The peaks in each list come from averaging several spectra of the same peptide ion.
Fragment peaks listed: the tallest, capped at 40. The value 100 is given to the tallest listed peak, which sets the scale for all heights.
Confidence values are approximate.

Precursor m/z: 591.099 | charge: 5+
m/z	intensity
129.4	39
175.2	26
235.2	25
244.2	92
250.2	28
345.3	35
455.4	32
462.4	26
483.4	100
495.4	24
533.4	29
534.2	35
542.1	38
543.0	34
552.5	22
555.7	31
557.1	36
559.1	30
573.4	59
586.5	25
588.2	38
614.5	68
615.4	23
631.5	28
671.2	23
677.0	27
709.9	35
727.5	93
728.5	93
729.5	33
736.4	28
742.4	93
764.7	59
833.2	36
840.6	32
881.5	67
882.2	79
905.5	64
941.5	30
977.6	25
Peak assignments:
| m/z | ion |
|---|---|
| 175.2 | y1+ |
| 462.4 | y4+ |
| 533.4 | y5+ |
| 727.5 | y7+ |
| 840.6 | y8+ |
| 977.6 | y9+ |
| 764.7 | y15++ |
| 833.2 | y16++ |
| 555.7 | y16+++ |
| 881.5 | y17++ |
| 677.0 | y19+++ |
| 709.9 | y20+++ |
| 483.4 | b5+ |
| 614.5 | b6+ |
| 728.5 | b7+ |
| 586.5 | a6+ |
| 742.4 | y21+++ or b21+++ |
| 615.4 | b6+ 13C |
| 729.5 | b7+ 13C |
Sequences that fit:
1. VRGVAMNPVEHPHGGGNHQHIGHASTVR, probability 99%
Modified residues: none | Monoisotopic mass: 2950.4594 Da | Cleavages seen: 14 of 27

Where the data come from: Taxonomy: Zea mays. Fragmentation: HCD. Fragment masses are of low resolution, good to about 0.5 m/z.